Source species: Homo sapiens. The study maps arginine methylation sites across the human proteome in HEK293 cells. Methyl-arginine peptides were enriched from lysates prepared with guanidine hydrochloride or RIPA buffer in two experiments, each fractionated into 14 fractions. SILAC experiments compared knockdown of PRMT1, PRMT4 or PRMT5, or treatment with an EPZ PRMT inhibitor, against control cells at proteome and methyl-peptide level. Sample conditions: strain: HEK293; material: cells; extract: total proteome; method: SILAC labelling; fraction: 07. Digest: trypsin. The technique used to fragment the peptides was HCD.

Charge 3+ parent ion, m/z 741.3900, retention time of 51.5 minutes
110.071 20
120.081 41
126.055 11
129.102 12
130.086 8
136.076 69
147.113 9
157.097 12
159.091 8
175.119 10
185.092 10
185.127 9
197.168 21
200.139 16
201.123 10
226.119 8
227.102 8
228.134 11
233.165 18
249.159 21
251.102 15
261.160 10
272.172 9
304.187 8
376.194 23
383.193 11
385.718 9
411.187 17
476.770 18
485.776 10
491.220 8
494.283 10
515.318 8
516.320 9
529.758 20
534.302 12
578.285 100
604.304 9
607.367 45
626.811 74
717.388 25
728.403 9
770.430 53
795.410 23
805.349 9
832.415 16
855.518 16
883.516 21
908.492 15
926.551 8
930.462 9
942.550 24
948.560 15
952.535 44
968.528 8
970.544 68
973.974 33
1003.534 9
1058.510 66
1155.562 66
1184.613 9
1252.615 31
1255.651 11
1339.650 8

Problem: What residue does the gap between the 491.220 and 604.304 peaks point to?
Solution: A gap of 113.084 fits leucine or isoleucine (L/I), residue mass 113.084.

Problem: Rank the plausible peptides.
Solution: RHTVLYISPPPEDLLDNSR - 99%

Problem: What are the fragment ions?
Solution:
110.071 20 imm(H)
120.081 41 n/a
126.055 11 n/a
129.102 12 n/a
130.086 8 n/a
136.076 69 imm(Y)
147.113 9 n/a
157.097 12 internal SP-CO
159.091 8 n/a
175.119 10 y(1)+
185.092 10 internal SP
185.127 9 n/a
197.168 21 n/a
200.139 16 n/a
201.123 10 internal TV
226.119 8 n/a
227.102 8 internal PE
228.134 11 n/a
233.165 18 n/a
249.159 21 n/a
251.102 15 n/a
261.160 10 n/a
272.172 9 n/a
304.187 8 b(5)++
376.194 23 y(3)+
383.193 11 n/a
385.718 9 b(6)++
411.187 17 n/a
476.770 18 b(8)-H2O++
485.776 10 b(8)++
491.220 8 y(4)+
494.283 10 b(4)+
515.318 8 n/a
516.320 9 n/a
529.758 20 y(9)++
534.302 12 b(9)++
578.285 100 y(10)++
604.304 9 y(5)+
607.367 45 b(5)+
626.811 74 y(11)++
717.388 25 y(6)+
728.403 9 n/a
770.430 53 b(6)+
795.410 23 n/a
805.349 9 n/a
832.415 16 y(7)+
855.518 16 a(7)+
883.516 21 b(7)+
908.492 15 n/a
926.551 8 n/a
930.462 9 n/a
942.550 24 a(8)+
948.560 15 n/a
952.535 44 b(8)-H2O+
968.528 8 n/a
970.544 68 b(8)+
973.974 33 n/a
1003.534 9 n/a
1058.510 66 y(9)+
1155.562 66 y(10)+
1184.613 9 n/a
1252.615 31 y(11)+
1255.651 11 n/a
1339.650 8 y(12)+

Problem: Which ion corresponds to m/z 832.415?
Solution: You are looking at y(7)+ at m/z 832.415, which corresponds to the last 7 residues (DLLDNSR), charge 1+.

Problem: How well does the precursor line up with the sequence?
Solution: Against the calculated m/z of 741.3903, the error is -0.4 ppm.

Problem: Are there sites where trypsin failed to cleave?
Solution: Missed after R1; count 1.